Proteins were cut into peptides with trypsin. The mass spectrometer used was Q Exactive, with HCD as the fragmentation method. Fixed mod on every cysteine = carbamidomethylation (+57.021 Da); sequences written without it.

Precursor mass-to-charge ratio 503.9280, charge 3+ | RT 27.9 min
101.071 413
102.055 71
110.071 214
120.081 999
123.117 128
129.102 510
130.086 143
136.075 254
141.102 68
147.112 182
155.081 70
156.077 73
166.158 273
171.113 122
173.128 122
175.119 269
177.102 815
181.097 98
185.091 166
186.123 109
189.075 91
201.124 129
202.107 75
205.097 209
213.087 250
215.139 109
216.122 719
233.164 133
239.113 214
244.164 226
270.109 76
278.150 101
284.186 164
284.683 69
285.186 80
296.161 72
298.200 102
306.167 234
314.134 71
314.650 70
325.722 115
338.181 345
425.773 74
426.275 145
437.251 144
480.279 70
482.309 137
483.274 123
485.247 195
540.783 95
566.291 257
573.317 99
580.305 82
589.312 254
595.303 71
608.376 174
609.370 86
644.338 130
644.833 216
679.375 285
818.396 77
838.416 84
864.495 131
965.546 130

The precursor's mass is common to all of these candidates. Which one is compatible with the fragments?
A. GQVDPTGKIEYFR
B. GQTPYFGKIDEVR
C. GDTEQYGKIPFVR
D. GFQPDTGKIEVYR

It's D: GFQPDTGKIEVYR.

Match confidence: 0.99
Ions assigned: imm(Q) at 101.071, imm(E) at 102.055, imm(F) at 120.081, imm(Y) at 136.075, y1 at 175.119, a2 at 177.102, internal-PD-CO at 185.091, internal-GK at 186.123, b2 at 205.097, internal-PD at 213.087, internal-PDT at 314.134, y2 at 338.181, y3 at 437.251, y8(2+) at 483.274, y9(2+) at 540.783, y4 at 566.291, y10-H2O(2+) at 580.305, y10(2+) at 589.312, y11-H2O(2+) at 644.338, y11-NH3(2+) at 644.833, y5 at 679.375, y7 at 864.495, y8 at 965.546